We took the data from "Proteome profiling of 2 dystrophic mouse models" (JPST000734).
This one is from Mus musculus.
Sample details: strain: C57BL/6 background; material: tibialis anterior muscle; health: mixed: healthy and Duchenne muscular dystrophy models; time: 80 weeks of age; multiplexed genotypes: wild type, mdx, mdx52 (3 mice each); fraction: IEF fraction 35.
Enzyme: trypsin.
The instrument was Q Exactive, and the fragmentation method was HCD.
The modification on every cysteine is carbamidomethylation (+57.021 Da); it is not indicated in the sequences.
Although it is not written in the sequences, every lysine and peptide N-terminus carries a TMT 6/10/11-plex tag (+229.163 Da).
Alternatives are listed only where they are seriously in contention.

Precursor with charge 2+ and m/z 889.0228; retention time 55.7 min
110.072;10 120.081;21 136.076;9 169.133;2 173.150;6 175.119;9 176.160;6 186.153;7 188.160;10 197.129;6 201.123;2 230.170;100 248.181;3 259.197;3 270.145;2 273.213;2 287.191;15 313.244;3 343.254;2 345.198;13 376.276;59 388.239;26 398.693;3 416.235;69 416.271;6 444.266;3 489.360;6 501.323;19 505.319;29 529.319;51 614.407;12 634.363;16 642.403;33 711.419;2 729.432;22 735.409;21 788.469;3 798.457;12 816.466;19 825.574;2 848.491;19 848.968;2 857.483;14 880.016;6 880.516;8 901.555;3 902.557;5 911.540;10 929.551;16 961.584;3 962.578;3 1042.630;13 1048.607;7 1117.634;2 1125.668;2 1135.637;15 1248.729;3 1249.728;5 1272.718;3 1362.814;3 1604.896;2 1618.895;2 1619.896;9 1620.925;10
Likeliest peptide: GELLSSLLTEEK (99%)
Chemical formula: C73[13C]8H139N15[15N]2O26; Mass error: +1.4 ppm; Intensity explained: 78%; Protein match: Nesprin-1 (Syne1, Q6ZWR6); Taxon: Mus musculus
Peak assignments: whole tag (230.170), b2 (416.235), y1 (376.276), b3 (529.319), b4 (642.403), y2 (505.319), a2 (388.239), b5 (729.432), y4 (735.409), y5 (848.491), a3 (501.323), b6 (816.466), y3 (634.363), b7 (929.551), b1 (287.191), y8 (1135.637), b8 (1042.630), a4 (614.407), b6-H2O (798.457), b7-H2O (911.540), precursor-NH3²⁺ (880.516), y7 (1048.607), precursor-H2O²⁺ (880.016), y9 M+1 (1249.728), a6 (788.469), y9 (1248.729), a7 (901.555), y6 (961.584), b10 (1272.718), a1 (259.197), internal-LS (201.123), b5-H2O (711.419), b9-H2O (1125.668), y8-H2O (1117.634)